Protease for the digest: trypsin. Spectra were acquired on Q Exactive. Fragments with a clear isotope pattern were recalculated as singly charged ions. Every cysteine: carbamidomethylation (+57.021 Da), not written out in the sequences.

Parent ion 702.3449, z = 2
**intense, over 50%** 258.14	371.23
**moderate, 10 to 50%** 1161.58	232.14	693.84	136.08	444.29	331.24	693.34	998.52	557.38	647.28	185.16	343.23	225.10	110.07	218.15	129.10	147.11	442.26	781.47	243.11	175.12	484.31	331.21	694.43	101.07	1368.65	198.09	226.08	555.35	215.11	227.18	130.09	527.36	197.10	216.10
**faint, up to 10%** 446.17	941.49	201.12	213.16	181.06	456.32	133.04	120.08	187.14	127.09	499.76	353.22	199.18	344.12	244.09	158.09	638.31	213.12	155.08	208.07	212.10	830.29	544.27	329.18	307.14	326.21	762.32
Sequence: QNYGCSHLIVGR
Match probability: 99%
Modifications: only the fixed ones | Molecular formula: C59H94N20O18S | Precursor error: -1.7 ppm | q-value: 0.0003 | Measured neutral mass: 1402.675 Da | Residues whose order the peaks leave open: none
Explained peaks: a1 (101.07); imm. H (110.07); imm. C(cam) (133.04); imm. Y (136.08); y1-NH3 (158.09); y1 (175.12); int. IV-CO (185.16); int. LI-CO (199.18); int. IV (213.16); a2 (215.11); b2-H2O (225.10); b2-NH3 (226.08); int. LI (227.18); y2 (232.14); b2 (243.11); y3 (331.21); y4 (444.29); b4-NH3 (446.17); y9^2 (499.76); y5 (557.38); y11^2 (638.31); prec-H2O^2 (693.34); prec-NH3^2 (693.84); y6 (694.43); y7 (781.47); b7-NH3 (830.29); y8 (941.49); y9 (998.52); y10 (1161.58)